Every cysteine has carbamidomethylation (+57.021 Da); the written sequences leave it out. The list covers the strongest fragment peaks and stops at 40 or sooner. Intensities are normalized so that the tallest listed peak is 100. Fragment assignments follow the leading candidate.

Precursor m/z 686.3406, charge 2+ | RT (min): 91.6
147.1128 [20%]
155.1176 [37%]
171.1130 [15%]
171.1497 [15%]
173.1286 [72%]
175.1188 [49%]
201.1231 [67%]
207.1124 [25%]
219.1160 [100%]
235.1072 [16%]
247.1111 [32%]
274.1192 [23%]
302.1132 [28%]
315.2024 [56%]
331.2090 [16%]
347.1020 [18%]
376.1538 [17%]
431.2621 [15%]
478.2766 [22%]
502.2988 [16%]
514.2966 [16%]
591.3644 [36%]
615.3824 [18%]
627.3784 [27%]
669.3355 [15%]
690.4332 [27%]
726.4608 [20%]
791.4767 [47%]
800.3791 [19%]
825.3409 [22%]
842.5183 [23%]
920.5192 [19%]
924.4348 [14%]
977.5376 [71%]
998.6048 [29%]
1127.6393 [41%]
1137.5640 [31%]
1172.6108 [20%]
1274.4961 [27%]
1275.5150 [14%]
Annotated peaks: [(175.1188, "y1"), (207.1124, "a2"), (235.1072, "b2"), (331.2090, "y3"), (347.1020, "int. CGE"), (478.2766, "y4"), (591.3644, "y5"), (690.4332, "y6"), (791.4767, "y7"), (920.5192, "y8"), (977.5376, "y9"), (1137.5640, "y10")]
Call: FSCGETVLFGVR
Probability: 0.99
Modified residues: only the fixed ones | Theoretical neutral mass: 1370.6653 Da | Share of listed intensity explained: 32% | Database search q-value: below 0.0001 | Protein: YceI-like periplasmic protein (Rmet_0815, Q1LQ75) | Residues: 137-148

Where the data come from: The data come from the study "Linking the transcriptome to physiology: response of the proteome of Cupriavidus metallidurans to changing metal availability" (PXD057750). Sample organism: Cupriavidus metallidurans CH34. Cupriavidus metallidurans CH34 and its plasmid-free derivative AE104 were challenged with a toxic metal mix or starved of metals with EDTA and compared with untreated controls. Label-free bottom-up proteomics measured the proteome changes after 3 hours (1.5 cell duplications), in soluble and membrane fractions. Experimental condition: medium: Tris-buffered mineral salt medium with sodium gluconate. The protein sample was treated with trypsin for digestion. Setup: Orbitrap Exploris 480, HCD.